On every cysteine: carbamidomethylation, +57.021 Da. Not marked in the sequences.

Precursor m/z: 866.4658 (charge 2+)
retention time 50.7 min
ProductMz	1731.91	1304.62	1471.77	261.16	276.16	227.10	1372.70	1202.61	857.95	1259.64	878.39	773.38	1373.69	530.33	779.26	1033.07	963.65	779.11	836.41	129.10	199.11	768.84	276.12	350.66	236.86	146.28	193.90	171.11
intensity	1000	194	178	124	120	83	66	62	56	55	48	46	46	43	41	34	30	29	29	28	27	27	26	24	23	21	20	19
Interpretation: TSDRDVVSQTIGLVNK, probability 90%
Monoisotopic mass: 1730.9163 Da | Bond coverage: 4 of 15 | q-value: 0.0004
Fragment annotation:
261.16: y2
530.33: y5
773.38: b7
1372.70: b13
1471.77: b14
129.10: y1-H2O
276.12: a3
857.95: prec-NH3++
1731.91: prec

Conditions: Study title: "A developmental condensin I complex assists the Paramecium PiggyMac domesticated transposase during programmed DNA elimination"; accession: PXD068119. Material from Paramecium tetraurelia was analysed. The protease here was trypsin. Spectrometer: timsTOF Pro 2.